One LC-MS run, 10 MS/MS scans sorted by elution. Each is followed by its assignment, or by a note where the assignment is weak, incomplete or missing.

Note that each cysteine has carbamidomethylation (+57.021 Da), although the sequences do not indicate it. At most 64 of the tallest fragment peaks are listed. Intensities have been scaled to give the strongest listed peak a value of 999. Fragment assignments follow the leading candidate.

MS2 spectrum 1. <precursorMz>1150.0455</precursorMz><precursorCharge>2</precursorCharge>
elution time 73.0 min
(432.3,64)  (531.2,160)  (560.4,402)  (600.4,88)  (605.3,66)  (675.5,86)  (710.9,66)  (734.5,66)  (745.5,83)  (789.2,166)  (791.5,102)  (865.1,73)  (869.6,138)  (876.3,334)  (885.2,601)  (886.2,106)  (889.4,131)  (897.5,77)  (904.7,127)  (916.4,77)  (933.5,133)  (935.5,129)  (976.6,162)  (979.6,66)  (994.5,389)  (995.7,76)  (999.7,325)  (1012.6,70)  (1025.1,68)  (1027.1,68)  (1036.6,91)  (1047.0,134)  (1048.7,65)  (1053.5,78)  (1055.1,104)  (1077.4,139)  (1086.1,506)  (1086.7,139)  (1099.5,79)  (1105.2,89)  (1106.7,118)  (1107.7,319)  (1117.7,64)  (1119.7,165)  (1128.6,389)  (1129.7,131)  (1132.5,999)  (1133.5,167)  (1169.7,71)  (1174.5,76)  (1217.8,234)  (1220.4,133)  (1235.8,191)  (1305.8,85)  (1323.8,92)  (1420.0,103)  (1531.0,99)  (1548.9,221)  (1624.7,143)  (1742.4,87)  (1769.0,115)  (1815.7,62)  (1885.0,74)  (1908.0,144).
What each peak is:
mz,ion
432.3,y3 +REK
560.4,y4 +K
675.5,y5 +D
994.5,y8 +GFD
1107.7,y9 +L
1235.8,y10 +Q
1420.0,y12 +AI
1548.9,y13 +E
1769.0,y15 +GY
885.2,y15^2+
999.7,y17^2+ +ND
1099.5,y19^2+ +AE
531.2,b5
1305.8,b12
1624.7,b15 +GFD
1012.6,b18^2+ +DKR
1077.4,b19^2+ +E
976.6,y8-H2O
1217.8,y10-H2O
1531.0,y13-H2O
876.3,y15-H2O^2+
1055.1,y18-H2O^2+
734.5,b7-NH3
933.5,b9-H2O
1174.5,b11-H2O
995.7,y8 13C
What it could be:
  TAENDGYEAIQLGFDDKREK - almost certain, 99%
PTMs: none | Backbone bonds with an ion: 13 of 19 | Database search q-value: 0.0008

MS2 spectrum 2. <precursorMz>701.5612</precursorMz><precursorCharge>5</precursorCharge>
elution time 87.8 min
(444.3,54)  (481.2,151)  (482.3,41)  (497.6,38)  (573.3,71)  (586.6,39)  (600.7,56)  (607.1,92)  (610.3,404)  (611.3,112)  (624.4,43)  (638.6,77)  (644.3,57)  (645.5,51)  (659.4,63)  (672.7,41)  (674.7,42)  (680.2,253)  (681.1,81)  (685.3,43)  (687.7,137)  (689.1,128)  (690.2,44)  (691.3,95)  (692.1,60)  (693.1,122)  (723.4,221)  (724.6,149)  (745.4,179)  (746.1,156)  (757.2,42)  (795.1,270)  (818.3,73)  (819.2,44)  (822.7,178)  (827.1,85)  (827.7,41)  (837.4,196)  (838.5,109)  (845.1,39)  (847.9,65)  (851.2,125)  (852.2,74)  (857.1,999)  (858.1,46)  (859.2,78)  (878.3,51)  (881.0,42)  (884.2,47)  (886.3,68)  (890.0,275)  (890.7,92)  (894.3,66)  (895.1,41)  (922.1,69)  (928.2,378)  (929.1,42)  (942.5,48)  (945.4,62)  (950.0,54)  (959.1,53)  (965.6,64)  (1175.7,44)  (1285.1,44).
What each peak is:
mz,ion
481.2,y4
610.3,y5 +E
723.4,y6 +L
837.4,y7 +N
644.3,b7
689.1,b14^2+
745.4,b15^2+ +L
859.2,b17^2+ +VQ
607.1,b18^3+ +T
857.1,b25^3+
890.0,b26^3+ +V
928.2,b27^3+ +N
795.1,b16^2+ or b23^3+
482.3,y4 13C
611.3,y5 13C
838.5,y7 13C
What it could be:
  VTADSGIHARPATVLVQTASKYDADVNLEYNGK - highly likely, 90%
PTMs: none | Backbone bonds with an ion: 10 of 32 | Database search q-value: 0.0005

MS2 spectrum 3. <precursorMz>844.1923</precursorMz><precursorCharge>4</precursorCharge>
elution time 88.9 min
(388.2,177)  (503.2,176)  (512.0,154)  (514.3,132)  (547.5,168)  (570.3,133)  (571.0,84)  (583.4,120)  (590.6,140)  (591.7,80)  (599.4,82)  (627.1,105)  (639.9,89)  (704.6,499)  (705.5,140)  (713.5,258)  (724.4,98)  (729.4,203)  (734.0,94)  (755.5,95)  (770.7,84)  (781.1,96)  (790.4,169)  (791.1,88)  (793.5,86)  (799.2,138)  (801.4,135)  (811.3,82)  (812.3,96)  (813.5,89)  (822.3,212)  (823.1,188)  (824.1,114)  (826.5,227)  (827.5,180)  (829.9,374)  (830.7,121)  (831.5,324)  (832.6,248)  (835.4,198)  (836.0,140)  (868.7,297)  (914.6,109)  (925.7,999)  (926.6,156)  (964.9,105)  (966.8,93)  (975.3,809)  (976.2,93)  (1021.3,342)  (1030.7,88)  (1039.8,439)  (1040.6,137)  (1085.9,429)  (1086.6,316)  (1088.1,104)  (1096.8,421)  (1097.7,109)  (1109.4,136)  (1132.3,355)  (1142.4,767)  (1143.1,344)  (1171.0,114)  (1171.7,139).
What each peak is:
mz,ion
734.0,y12^2+
868.7,y15^2+ +GVI
925.7,y16^2+ +N
975.3,y17^2+ +V
1096.8,y19^2+ +NE
1132.3,y20^2+ +A
713.5,b13^2+
829.9,b23^3+
570.3,y9^2+ or a5
1039.8,y18^2+ or y28^3+
What it could be:
  QESPRLVETAANEVNGVILVDHNERQQSIK - highly likely, 90%
PTMs: none | Backbone bonds with an ion: 7 of 29 | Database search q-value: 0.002

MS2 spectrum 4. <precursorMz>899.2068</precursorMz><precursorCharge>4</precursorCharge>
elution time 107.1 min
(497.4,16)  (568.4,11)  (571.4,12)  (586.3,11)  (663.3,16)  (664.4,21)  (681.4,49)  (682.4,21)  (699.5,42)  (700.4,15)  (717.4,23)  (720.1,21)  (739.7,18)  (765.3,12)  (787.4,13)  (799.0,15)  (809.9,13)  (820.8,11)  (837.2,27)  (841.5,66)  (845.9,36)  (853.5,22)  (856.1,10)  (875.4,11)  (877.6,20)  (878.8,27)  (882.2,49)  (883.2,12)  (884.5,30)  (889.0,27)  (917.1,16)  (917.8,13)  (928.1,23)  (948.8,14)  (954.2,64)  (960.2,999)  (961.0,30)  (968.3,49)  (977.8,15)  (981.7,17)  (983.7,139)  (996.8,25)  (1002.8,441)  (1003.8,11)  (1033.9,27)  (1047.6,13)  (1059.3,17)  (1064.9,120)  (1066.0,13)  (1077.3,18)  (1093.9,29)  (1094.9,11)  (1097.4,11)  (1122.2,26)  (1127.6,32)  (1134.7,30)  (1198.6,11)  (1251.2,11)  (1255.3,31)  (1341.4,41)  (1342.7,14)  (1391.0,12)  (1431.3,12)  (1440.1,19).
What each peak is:
mz,ion
853.5,y7
882.2,y16^2+
968.3,y18^2+ +TA
1255.3,y23^2+
1341.4,y25^2+ +GD
960.2,y27^3+ +PV
983.7,y28^3+ +A
1002.8,y29^3+ +G
1064.9,y30^3+ +W
717.4,b7
699.5,b7-H2O
700.4,b7-H2O 13C
What it could be:
  LTTSWGAPVGDNQNSMTAGSRGPTLIQDVHLLEK - almost certain, 99%
PTMs: none | Backbone bonds with an ion: 9 of 33 | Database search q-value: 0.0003

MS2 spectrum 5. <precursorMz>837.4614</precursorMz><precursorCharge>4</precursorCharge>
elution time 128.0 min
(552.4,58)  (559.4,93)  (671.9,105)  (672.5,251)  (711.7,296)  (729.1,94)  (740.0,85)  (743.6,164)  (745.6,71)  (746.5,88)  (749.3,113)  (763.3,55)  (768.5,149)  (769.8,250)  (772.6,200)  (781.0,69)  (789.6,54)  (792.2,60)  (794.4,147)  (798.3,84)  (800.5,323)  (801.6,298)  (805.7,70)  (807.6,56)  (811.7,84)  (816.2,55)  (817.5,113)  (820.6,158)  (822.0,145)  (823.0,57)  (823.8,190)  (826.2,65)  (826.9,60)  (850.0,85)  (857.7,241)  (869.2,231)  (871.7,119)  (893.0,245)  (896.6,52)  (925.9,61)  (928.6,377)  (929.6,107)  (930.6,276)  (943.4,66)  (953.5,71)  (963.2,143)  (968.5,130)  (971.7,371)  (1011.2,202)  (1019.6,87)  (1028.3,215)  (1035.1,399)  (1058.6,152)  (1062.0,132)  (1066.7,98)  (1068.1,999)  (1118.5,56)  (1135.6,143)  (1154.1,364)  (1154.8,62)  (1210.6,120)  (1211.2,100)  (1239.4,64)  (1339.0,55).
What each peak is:
mz,ion
559.4,y5
672.5,y6 +L
743.6,y7 +A
800.5,y8 +G
871.7,y9 +A
928.6,y10 +G
798.3,y24^3+
822.0,y25^3+ +A
1058.6,y33^3+
1154.1,b24^2+
769.8,b24^3+
1210.6,b25^2+ +I
869.2,b28^3+ +GAG
968.5,b31^3+ +ALN
1011.2,b32^3+ +Q
929.6,y10 13C
What it could be:
  SSPNSVAGALAGVLRERGAAEIQAIGAGALNQAVK - highly likely, 90%
PTMs: none | Backbone bonds with an ion: 12 of 34 | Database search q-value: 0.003

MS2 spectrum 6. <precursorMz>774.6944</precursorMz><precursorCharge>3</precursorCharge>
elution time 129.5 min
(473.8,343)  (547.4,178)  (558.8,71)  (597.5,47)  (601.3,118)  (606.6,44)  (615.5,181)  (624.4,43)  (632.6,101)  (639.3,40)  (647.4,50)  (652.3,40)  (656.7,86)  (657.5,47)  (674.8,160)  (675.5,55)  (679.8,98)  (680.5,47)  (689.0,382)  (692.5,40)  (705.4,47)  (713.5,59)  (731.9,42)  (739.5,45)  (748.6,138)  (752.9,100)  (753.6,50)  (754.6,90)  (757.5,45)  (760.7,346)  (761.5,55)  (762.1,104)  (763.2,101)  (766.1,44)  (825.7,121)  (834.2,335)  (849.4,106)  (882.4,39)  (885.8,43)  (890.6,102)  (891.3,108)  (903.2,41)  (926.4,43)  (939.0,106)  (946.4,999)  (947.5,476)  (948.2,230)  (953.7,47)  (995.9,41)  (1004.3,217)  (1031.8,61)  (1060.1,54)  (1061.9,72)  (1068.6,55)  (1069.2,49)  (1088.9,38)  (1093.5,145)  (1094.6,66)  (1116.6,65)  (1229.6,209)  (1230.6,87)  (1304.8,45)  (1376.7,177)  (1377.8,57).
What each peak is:
mz,ion
647.4,y5
849.4,y7 +SD
946.4,y8 +P
473.8,y8^2+
1093.5,y9 +F
547.4,y9^2+
953.7,y15^2+
1004.3,y16^2+ +T
1116.6,b9
558.8,b9^2+
1229.6,b10 +I
615.5,b10^2+
1376.7,b11 +F
689.0,b11^2+
652.3,y11-H2O^2+
679.8,b11-H2O^2+
947.5,y8 13C
1094.6,y9 13C
1230.6,b10 13C
1377.8,b11 13C
What it could be:
  AEDTWRLEDIFPSDEAWNK - almost certain, 99%
PTMs: none | Backbone bonds with an ion: 7 of 18 | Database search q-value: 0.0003

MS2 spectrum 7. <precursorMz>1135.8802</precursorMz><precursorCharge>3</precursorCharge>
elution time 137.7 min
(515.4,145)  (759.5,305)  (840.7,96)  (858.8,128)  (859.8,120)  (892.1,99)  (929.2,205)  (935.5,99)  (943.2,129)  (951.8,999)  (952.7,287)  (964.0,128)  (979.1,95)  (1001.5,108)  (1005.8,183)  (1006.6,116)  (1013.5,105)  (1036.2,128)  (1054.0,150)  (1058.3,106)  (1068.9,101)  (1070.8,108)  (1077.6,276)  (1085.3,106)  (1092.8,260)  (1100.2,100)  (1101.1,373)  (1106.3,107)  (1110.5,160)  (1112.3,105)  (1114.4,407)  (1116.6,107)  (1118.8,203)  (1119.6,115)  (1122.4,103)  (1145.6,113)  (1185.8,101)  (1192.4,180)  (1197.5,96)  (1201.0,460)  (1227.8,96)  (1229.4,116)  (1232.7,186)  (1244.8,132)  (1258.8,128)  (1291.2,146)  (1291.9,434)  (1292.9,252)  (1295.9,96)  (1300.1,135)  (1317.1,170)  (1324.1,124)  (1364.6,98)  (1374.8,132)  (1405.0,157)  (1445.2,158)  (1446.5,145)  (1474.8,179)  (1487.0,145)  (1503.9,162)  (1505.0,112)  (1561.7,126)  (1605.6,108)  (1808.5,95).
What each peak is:
mz,ion
515.4,y5
759.5,y7 +DE
858.8,y8 +V
1005.8,y9 +F
1291.9,y12 +SQA
1405.0,y13 +I
1503.9,y14 +V
1561.7,b14
951.8,b17^2+ +NNL
1001.5,b18^2+ +V
1058.3,b19^2+ +I
1201.0,b22^2+ +SQA
1446.5,b26^2+
1474.8,b27^2+ +G
840.7,y8-H2O
1487.0,y14-NH3
943.2,b17-H2O^2+
1092.8,b20-H2O^2+
1192.4,b22-H2O^2+
1101.1,y30-H2O^3+ or b20^2+
1006.6,y9 13C
1292.9,y12 13C
1505.0,y14 13C
What it could be:
  SAIANAEHNYEM[Oxidation]DVNNLVISQAFVDEGPTLK - more likely than not, 75%
  SAIANAEH[Oxidation]NYEMDVNNLVISQAFVDEGPTLK - less likely, 15%
These differ only in where the modification sits.

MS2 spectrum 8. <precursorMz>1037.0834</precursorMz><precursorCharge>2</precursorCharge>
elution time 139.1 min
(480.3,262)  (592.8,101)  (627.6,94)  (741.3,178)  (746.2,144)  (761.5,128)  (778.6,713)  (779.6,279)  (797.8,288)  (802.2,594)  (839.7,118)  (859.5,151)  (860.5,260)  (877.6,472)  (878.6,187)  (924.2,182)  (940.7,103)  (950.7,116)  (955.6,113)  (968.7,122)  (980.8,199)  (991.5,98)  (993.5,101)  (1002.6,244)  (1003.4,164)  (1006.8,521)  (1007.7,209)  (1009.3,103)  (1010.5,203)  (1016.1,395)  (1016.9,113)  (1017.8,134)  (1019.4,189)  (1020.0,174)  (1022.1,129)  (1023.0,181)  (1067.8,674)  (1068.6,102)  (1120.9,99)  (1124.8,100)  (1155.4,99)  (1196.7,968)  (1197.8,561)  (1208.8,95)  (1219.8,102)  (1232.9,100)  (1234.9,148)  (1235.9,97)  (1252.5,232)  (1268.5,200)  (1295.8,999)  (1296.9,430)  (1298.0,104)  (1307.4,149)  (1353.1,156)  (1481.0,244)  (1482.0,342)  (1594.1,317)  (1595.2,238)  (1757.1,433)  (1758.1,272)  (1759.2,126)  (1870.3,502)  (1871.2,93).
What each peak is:
mz,ion
480.3,y4
778.6,y7 +GQL
877.6,y8 +V
1006.8,y9 +E
1234.9,y11 +EV
802.2,y14^2+ +LVR
924.2,y16^2+ +ED
980.8,y17^2+ +I
839.7,b7
968.7,b8 +E
1067.8,b9 +V
1196.7,b10 +E
1295.8,b11 +V
1481.0,b13 +GQ
741.3,b13^2+
1594.1,b14 +L
797.8,b14^2+
1757.1,b15 +Y
1870.3,b16 +L
761.5,y7-NH3
950.7,b8-H2O
940.7,a8
859.5,y15^2+ or y8-H2O
779.6,y7 13C
878.6,y8 13C
1007.7,y9 13C
1068.6,b9 13C
1197.8,b10 13C
1235.9,y11 13C
1296.9,b11 13C
1595.2,b14 13C
1758.1,b15 13C
1871.2,b16 13C
What it could be:
  IIEDLVREVEVGQLYLGK - almost certain, 99%
PTMs: none | Backbone bonds with an ion: 12 of 17 | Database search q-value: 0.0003

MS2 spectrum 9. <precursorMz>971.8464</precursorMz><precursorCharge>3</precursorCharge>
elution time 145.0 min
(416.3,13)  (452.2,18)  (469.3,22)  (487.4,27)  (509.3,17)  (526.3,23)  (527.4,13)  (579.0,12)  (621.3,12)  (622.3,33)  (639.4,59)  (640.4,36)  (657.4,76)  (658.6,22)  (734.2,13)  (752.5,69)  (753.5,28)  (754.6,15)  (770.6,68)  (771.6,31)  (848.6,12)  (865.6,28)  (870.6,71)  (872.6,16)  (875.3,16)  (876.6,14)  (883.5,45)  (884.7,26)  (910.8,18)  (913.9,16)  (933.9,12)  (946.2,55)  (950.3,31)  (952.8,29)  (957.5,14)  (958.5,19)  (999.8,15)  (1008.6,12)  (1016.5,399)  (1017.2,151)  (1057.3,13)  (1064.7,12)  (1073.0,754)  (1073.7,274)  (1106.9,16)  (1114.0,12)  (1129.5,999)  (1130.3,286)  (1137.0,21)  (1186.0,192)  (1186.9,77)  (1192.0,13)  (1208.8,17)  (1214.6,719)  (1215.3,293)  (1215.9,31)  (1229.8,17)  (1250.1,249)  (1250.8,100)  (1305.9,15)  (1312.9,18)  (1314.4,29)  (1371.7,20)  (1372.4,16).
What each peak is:
mz,ion
622.3,y10^2+
1016.5,y17^2+
1073.0,y18^2+ +I
1129.5,y19^2+ +I
1186.0,y20^2+ +L
1214.6,y21^2+ +G
1250.1,y22^2+ +A
487.4,b5
657.4,b7 +GL
770.6,b8 +I
883.5,b9 +I
469.3,b5-H2O
526.3,b6-H2O
639.4,b7-H2O
752.5,b8-H2O
865.6,b9-H2O
658.6,b7 13C
771.6,b8 13C
884.7,b9 13C
What it could be:
  TADQAGLIIPVEISVYEDRSFTFITK - highly likely, 90%
PTMs: none | Backbone bonds with an ion: 7 of 25 | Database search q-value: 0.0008

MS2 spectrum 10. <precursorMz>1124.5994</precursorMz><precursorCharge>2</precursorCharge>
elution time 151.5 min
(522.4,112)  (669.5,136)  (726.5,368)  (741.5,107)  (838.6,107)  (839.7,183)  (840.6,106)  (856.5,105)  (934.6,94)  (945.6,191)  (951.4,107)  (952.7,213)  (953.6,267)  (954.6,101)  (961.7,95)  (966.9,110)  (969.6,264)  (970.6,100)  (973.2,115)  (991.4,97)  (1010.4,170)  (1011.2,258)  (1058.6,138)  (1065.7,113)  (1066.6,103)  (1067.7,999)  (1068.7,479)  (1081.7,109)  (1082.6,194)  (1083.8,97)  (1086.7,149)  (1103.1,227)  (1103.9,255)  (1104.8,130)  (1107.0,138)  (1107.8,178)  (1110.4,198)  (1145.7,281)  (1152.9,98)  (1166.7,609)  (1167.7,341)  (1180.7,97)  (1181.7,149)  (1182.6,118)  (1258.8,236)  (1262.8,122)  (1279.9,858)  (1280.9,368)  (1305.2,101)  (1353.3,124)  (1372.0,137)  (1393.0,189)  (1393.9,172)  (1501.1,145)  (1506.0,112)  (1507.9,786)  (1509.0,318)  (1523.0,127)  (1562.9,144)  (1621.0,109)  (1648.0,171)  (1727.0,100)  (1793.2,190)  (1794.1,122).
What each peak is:
mz,ion
522.4,y4
669.5,y5 +F
726.5,y6 +G
839.7,y7 +L
953.6,y8 +N
1067.7,y9 +N
1166.7,y10 +V
1279.9,y11 +L
1393.0,y12 +I
1507.9,y13 +D
1621.0,y14 +I
1793.2,y16 +GD
741.5,b7
856.5,b8 +D
969.6,b9 +I
1082.6,b10 +L
1181.7,b11 +V
1523.0,b14 +NNL
1727.0,b16 +GF
838.6,b8-H2O
1065.7,b10-NH3
1562.9,b15-NH3
840.6,y7 13C
954.6,y8 13C
970.6,b9 13C
1068.7,y9 13C
1083.8,b10 13C
1167.7,y10 13C
1182.6,b11 13C
1280.9,y11 13C
1393.9,y12 13C
1509.0,y13 13C
1794.1,y16 13C
What it could be:
  VNEIGDIDILVNNLGFFEVK - almost certain, 99%
PTMs: none | Backbone bonds with an ion: 12 of 19 | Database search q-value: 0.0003

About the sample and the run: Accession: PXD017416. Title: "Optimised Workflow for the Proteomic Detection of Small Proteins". Organism: Bacillus subtilis subsp. subtilis str. 168. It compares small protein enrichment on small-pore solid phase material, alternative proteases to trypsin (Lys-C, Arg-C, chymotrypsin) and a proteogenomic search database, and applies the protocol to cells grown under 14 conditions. Experimental condition: strain: 168 trp+; material: cells; extract: Lys-C digest; method: LTQ Orbitrap Elite, CID. The peptides come from proteins digested with trypsin. Fragmentation method: CID. Fragment m/z values are accurate only to about 0.5.